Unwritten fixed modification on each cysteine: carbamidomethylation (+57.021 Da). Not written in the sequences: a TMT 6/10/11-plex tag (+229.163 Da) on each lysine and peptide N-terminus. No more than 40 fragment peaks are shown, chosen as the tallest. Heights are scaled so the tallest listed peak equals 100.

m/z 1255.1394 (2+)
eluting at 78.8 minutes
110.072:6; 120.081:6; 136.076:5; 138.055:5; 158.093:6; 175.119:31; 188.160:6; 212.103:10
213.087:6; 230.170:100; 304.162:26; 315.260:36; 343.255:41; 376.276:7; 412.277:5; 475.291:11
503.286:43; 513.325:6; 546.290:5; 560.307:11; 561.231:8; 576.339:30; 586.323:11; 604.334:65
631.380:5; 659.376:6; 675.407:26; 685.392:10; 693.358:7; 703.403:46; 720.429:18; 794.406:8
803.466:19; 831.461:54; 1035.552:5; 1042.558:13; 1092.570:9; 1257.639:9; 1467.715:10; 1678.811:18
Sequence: ICTVQPNPDYGGAITFLEER
Certainty: very strong
PTMs: only the fixed ones
Chemical formula: C108[13C]4H174N27[15N]O35S
Calculated monoisotopic mass: 2508.2522 Da
Precursor mass error: +4.8 ppm
Explained intensity: 89%
Bond coverage: 13 of 19
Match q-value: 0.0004
Protein: Aminoacylase-1 (Acy1, Q99JW2)
Position in protein: 22-41
Protein's organism: Mus musculus
Measured neutral mass: 2508.264 Da
Peaks accounted for: 175.119 y1 +R | 304.162 y2 +E | 546.290 y4 +LE | 693.358 y5 +F | 794.406 y6 +T | 1035.552 y9 +GAI | 1092.570 y10 +G | 1467.715 y13 +PDY | 1678.811 y15 +PN | 343.255 b1 +I | 503.286 b2 +C | 604.334 b3 +T | 703.403 b4 +V | 831.461 b5 +Q | 1042.558 b7 +PN | 158.093 y1-17 | 586.323 b3-18 | 685.392 b4-18 | 315.260 a1 | 475.291 a2 | 576.339 a3 | 675.407 a4 | 803.466 a5 | 212.103 PN internal | 213.087 PD internal | 561.231 PDYGGA internal | 120.081 Imm-F | 136.076 Imm-Y | 230.170 whole tag

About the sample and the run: Sample from Mus musculus. Experimental condition: material: skeletal muscle. The proteins had been digested by trypsin. Spectra from Q Exactive HF.